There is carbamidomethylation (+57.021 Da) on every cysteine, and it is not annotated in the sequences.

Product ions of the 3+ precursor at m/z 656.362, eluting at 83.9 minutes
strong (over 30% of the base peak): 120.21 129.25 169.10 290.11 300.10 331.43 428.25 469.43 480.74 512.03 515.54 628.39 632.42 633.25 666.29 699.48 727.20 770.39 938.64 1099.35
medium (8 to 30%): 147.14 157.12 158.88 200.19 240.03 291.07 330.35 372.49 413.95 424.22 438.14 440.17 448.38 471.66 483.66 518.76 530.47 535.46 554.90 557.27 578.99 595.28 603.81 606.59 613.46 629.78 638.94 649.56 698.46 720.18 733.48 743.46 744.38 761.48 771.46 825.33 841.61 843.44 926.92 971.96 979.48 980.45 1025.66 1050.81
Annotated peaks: 147.14 y1, 331.43 y3, 428.25 y4, 557.27 y5, 628.39 y6, 699.48 y7, 770.39 y8, 841.61 y9, 938.64 y10, 1025.66 y11, 613.46 y13^2, 300.10 b3, 843.44 b8, 515.54 b10^2, 129.25 y1-H2O, 169.10 b2-H2O, 761.48 b16-H2O^2, 771.46 y8 13C
Candidate: VSLDTLLTVSPAAAAEPPSK
Estimated probability: 99%
Mods: none
Molecular formula: C87H147N21O30
Calculated monoisotopic mass: 1966.0623 Da
Share of listed intensity explained: 36%
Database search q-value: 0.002
Observed mass: 1966.064 Da
Order taken from the database: V1-L3, D4-L7, P18-S19

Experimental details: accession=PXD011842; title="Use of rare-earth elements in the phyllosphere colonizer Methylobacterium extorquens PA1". Derived from Methylorubrum extorquens PA1. Experimental condition: strain: PA1; material: bacterial cells. The proteins had been digested by trypsin. These are HCD spectra acquired on Orbitrap Fusion. Low-resolution MS/MS; allow 0.5 m/z on fragment masses.